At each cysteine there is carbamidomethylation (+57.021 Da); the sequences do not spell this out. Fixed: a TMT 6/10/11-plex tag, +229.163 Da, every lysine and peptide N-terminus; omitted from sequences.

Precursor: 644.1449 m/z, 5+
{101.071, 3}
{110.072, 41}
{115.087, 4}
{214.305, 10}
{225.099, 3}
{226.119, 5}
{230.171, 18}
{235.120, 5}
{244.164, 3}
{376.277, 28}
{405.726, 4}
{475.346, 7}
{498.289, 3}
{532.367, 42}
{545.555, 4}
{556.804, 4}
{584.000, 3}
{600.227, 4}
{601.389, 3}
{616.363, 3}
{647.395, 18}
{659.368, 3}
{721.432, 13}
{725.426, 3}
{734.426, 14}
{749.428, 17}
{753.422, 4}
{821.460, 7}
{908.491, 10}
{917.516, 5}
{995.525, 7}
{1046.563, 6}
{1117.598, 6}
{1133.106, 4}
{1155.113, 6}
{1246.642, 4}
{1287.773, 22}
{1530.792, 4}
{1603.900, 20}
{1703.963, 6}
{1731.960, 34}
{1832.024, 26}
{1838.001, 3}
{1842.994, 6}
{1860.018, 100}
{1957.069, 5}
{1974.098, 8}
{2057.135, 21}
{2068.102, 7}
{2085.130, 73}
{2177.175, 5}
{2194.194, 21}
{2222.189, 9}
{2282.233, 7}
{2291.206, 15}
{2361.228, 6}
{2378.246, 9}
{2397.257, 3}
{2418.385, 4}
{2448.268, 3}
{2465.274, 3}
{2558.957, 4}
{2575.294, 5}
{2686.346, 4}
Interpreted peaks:
ion	m/z
b(12)	1860.02
b(14)	2085.13
y(3)	532.37
imm H	110.07
b(11)	1731.96
y(1)	376.28
a(12)	1832.02
a(15)	2194.19
a(14)	2057.14
b(10)	1603.90
y(4)	647.40
intact tag	230.17
b(4)	749.43
b(16)-H2O	2291.21
y(5)	734.43
a(4)	721.43
y(7)	908.49
b(17)-H2O	2378.25
b(15)	2222.19
y(6)	821.46
b(14)-NH3	2068.10
y(8)	995.53
y(2)	475.35
a(11)	1703.96
b(16)++	1155.11
b(12)-NH3	1842.99
b(7)	1046.56
b(8)	1117.60
internal QP	226.12
b(6)	917.52
internal PH	235.12
b(13)	1957.07
b(9)	1246.64
imm Q	101.07
b(2)-NH3	498.29
internal HS	225.10
b(18)-H2O	2465.27
Possible sequences:
1. REPHPAEAEKQQPQHSSSSN[Deamidated]GVK - very high, 99%
Monoisotopic mass: 3215.6892 Da
Backbone bonds with an ion: 18 of 22
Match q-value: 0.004
Species: Homo sapiens
Precursor neutral mass: 3215.688 Da
Order taken from the database: R1-H4, P5-A6

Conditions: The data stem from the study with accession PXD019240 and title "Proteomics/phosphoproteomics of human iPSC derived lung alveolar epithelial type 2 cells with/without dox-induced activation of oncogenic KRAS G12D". Organism(s): Homo sapiens. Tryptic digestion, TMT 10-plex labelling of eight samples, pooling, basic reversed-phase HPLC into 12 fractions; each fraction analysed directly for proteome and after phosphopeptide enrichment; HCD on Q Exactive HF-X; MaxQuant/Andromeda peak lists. Sample conditions: strain: iPSC line with NKX2-1 GFP and SFTPC tdTomato reporters; material: iPSC-derived alveolar epithelial type 2 cells; genotype: doxycycline-inducible KRAS G12D in AAVS1; extract: whole proteome; tmt mix: doxycycline vs vehicle. Proteolysis: trypsin. The mass spectrometer was Q Exactive HF-X. Charge deconvolution was applied to those fragments whose charge was readable.